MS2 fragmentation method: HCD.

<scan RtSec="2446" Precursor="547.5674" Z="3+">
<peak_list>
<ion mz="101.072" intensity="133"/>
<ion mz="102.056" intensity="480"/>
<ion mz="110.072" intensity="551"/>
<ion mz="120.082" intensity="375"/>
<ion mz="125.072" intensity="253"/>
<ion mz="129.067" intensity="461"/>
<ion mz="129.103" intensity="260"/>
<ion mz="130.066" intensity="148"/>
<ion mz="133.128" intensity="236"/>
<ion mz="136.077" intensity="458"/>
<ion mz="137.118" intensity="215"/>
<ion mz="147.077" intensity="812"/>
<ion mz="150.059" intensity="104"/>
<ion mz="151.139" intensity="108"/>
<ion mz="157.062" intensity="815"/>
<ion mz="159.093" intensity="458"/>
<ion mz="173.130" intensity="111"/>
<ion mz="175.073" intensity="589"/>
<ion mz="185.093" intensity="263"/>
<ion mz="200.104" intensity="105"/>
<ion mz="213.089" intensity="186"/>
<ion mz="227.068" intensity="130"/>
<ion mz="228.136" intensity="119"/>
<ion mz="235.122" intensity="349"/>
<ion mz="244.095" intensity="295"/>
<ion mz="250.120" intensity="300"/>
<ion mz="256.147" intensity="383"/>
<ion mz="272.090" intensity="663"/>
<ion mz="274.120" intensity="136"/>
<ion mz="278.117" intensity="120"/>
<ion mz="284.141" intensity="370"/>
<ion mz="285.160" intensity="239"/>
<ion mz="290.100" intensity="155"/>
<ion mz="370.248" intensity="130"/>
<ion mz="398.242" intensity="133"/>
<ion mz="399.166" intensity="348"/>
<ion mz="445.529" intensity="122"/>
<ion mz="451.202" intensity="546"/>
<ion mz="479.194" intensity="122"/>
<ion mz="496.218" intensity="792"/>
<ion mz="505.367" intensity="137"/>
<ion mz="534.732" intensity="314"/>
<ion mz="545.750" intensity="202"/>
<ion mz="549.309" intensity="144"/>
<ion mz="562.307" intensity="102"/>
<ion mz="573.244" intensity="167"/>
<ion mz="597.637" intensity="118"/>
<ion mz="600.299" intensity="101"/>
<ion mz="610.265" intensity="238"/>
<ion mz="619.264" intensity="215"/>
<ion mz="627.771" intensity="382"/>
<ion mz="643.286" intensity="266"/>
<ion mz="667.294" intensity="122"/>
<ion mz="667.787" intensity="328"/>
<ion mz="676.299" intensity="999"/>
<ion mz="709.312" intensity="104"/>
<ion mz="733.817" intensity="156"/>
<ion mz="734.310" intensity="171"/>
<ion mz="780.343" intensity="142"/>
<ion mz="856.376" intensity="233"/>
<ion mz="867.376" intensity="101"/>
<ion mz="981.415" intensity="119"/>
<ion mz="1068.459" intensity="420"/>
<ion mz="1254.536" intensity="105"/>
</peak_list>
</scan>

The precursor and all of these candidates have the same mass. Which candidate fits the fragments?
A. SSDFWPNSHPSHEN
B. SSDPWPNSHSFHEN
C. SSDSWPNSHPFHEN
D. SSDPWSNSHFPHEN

Answer: D (SSDPWSNSHFPHEN). Matched b and y ions by option: 5 for A, 9 for B, 9 for C and 15 for D.

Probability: 99%
Peak assignments: imm(E) 102.06, imm(H) 110.07, imm(F) 120.08, a2+ 147.08, b2-H2O+ 157.06, imm(W) 159.09, b2+ 175.07, internal DP-CO 185.09, internal DP 213.09, internal PH 235.12, y2-H2O+ 244.10, internal PW-CO 256.15, b3-H2O+ 272.09, internal WS 274.12, internal PW 284.14, b3+ 290.10, y3+ 399.17, y11+++ 451.20, y4-NH3+ 479.19, y4+ 496.22, y9++ 534.73, b10++ 573.24, y10-NH3++ 619.26, y10++ 627.77, y5+ 643.29, y11-H2O++ 667.29, y11-NH3++ 667.79, y11++ 676.30, internal PWSNSH 709.31, y12++ 733.82, y6+ 780.34, y7+ 867.38, y8+ 981.42, y9+ 1068.46, y10+ 1254.54